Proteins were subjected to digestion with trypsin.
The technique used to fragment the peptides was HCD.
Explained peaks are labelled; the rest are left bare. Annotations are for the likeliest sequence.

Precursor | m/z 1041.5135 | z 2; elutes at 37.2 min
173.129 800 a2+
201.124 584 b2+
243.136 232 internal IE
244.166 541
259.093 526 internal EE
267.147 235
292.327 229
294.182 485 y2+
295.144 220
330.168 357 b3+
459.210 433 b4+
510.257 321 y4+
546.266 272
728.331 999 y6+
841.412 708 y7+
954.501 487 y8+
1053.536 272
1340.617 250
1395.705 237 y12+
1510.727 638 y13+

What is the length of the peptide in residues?
Length: 18 residues.

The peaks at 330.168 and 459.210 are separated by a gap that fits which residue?
The spacing of 129.042 matches glutamate (E), whose residue mass is 129.043.

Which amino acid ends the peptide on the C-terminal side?
It is lysine (K).

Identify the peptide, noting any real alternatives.
SIEEIDNNNVIISMSEFK 0.99